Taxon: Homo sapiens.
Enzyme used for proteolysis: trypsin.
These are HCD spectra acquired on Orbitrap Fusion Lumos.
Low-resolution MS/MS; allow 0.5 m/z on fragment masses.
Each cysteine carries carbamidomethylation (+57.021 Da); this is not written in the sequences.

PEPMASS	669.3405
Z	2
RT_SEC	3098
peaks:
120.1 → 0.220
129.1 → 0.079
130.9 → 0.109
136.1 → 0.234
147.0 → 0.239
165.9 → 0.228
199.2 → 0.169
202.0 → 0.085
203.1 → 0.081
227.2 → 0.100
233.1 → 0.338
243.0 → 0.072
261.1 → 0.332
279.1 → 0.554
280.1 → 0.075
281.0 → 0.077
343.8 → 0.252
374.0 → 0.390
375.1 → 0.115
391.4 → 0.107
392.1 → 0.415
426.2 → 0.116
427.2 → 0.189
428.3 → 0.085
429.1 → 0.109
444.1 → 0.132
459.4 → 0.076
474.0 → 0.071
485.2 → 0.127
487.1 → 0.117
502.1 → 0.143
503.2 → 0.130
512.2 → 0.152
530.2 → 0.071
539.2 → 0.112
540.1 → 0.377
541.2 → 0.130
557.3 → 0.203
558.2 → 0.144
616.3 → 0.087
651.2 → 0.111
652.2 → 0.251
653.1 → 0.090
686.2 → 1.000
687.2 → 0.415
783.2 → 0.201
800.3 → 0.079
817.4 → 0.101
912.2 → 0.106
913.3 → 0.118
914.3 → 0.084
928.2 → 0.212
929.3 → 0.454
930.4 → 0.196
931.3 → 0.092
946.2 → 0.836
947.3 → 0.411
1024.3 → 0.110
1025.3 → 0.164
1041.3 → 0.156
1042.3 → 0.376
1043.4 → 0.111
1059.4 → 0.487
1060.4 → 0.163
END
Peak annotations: {"165.9": "y1", "279.1": "y2", "392.1": "y3", "652.2": "y5", "243.0": "b2", "444.1": "b4", "557.3": "b5", "686.2": "b6", "783.2": "b7", "946.2": "b8", "1059.4": "b9", "261.1": "y2-H2O", "374.0": "y3-H2O", "539.2": "b5-H2O", "540.1": "b5-NH3", "928.2": "b8-H2O", "929.3": "b8-NH3", "1042.3": "b9-NH3", "120.1": "imm F", "136.1": "imm Y", "375.1": "y3-H2O iso1", "541.2": "b5-NH3 iso1", "653.1": "y5 iso1", "687.2": "b6 iso1", "930.4": "b8-NH3 iso1", "947.3": "b8 iso1", "1043.4": "b9-NH3 iso1", "1060.4": "b9 iso1"}
ID: QNSNIEPYLIF
Confidence in the match: high, 99%
Chemical formula: C62H92N14O19
Calculated monoisotopic mass: 1336.6663 Da
Precursor error: +0.1 ppm
Share of listed intensity explained: 66%
Bonds covered: 8 of 10
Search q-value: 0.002
From protein: Low-density lipoprotein receptor-related protein 2 (LRP2, P98164)
Position in protein: 3193-3203
Species: Homo sapiens
Measured neutral mass: 1336.666 Da
Cleavage: one end was not made by the enzyme
Residues whose order the peaks leave open: Q1-N2, S3-N4